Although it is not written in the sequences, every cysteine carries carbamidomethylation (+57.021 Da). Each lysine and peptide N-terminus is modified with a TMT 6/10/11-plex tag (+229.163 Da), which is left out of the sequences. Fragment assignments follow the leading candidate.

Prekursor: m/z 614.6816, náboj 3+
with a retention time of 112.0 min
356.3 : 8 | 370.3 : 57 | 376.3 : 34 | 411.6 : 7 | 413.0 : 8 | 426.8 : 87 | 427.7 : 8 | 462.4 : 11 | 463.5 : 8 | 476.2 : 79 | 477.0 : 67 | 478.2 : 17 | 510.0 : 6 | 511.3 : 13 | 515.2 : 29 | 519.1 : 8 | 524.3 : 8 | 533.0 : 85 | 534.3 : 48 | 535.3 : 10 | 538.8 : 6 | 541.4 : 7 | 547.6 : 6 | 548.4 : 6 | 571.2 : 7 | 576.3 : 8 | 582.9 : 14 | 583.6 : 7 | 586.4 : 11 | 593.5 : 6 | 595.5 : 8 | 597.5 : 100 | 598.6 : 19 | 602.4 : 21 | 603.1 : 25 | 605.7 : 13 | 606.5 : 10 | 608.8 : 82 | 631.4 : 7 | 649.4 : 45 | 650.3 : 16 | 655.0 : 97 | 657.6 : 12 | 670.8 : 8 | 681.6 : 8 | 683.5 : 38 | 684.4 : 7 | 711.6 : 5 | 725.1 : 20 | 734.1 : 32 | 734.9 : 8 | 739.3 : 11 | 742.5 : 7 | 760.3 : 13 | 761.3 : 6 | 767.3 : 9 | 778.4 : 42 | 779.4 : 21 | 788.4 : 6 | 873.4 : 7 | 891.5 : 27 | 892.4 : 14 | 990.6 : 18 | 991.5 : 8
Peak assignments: 376.3 (y1 +K) | 534.3 (y3 +GT) | 649.4 (y4 +D) | 778.4 (y5 +E) | 891.5 (y6 +L) | 990.6 (y7 +V) | 602.4 (b4) | 739.3 (b5 +H) | 370.3 (b5^2) | 426.8 (b6^2 +I) | 476.2 (b7^2 +V) | 533.0 (b8^2 +L) | 597.5 (b9^2 +E) | 655.0 (b10^2 +D) | 683.5 (b11^2 +G) | 734.1 (b12^2 +T) | 631.4 (y4-H2O) | 725.1 (b12-H2O^2) | 608.8 (p-H2O^3) | 535.3 (y3 13C) | 650.3 (y4 13C) | 779.4 (y5 13C) | 892.4 (y6 13C) | 991.5 (y7 13C)
Best candidate: AQ[Deamidated]TAHIVLEDGTK
Posterior probability: 0.90
Next best: none
Modified residues: deamidation on Q2 | Calculated mass: 1841.0300 Da | Share of listed intensity explained: 69% | Bonds covered: 9 of 12 | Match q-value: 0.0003 | Protein match: Carbamoyl-phosphate synthase [ammonia], mitochondrial (Cps1, P07756) | Position in protein: 43-55 | Species: Rattus norvegicus | Measured neutral mass: 1841.023 Da | Residues the ladder does not order: A1-A4

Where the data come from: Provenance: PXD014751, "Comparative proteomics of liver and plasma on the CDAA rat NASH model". Source organism: Rattus norvegicus. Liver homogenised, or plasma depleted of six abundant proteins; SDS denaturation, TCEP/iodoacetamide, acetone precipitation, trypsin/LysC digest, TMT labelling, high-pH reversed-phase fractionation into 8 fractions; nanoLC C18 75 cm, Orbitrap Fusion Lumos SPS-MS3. Digestion: trypsin. Tandem mass spectra were obtained on Orbitrap Fusion Lumos by means of CID fragmentation. Fragment tolerance: 0.5 m/z.